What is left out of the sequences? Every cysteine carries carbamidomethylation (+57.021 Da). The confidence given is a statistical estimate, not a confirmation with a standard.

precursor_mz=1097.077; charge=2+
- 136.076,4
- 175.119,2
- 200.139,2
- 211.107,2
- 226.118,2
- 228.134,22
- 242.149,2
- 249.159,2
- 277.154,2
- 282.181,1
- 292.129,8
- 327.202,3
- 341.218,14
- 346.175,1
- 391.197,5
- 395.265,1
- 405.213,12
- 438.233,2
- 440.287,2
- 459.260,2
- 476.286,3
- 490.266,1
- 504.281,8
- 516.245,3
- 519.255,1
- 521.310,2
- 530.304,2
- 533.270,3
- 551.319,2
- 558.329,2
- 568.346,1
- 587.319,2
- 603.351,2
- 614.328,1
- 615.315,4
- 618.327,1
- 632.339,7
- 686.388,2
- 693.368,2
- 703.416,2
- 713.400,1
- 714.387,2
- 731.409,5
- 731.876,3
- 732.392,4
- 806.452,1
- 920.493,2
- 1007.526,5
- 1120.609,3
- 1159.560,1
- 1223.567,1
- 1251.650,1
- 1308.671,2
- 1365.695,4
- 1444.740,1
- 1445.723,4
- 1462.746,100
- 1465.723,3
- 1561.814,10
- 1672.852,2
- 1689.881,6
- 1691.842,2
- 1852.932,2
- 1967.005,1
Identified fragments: 175.119 is y1+, 530.304 is y4+, 693.368 is y5+, 806.452 is y6+, 920.493 is y7+, 1007.526 is y8+, 1120.609 is y9+, 1251.650 is y10+, 1308.671 is y11+, 1365.695 is y12+, 1462.746 is y13+, 731.876 is y13++, 1561.814 is y14+, 1689.881 is y15+, 1852.932 is y16+, 228.134 is b2+, 341.218 is b3+, 504.281 is b4+, 632.339 is b5+, 731.409 is b6+, 1444.740 is y13-H2O+, 1445.723 is y13-NH3+, 1672.852 is y15-NH3+, 211.107 is b2-NH3+, 614.328 is b5-H2O+, 615.315 is b5-NH3+, 713.400 is b6-H2O+, 714.387 is b6-NH3+, 200.139 is a2+, 476.286 is a4+, 703.416 is a6+, 242.149 is int QL, 249.159 is int LY-CO, 277.154 is int LY, 292.129 is int YQ, 391.197 is int YQV, 405.213 is int QLY, 519.255 is int LYNQ, 533.270 is int QLYQ, 136.076 is imm(Y)
Peptide call: VQLYQVPGGMISNLYNQLR [99%]
Modifications: none; Formula: C98H157N27O28S; Bond coverage: 15 of 18; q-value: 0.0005; Protein: Oxaloacetate decarboxylase alpha subunit (lpg0466, Q5ZYA6); Species: Legionella pneumophila; Neutral mass: 2192.139 Da; Residues whose order the peaks leave open: V1-Q2, N16-L18

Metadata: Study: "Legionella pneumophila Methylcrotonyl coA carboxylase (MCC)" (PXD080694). Organisms in this study: Legionella pneumophila subsp. pneumophila and Legionella pneumophila subsp. pneumophila str. Philadelphia 1. Endogenous methylcrotonyl-CoA carboxylase from Legionella pneumophila was purified by affinity chromatography and resolved by SDS-PAGE. Excised gel bands were analysed by mass spectrometry to confirm the protein components identified in the cryo-EM structure. Sample details: strain: Philadelphia 1 (ATCC 33152); extract: StrepXT affinity purification, SDS-PAGE gel band. The proteins had been digested by trypsin. MS/MS acquired on Orbitrap Exploris 240.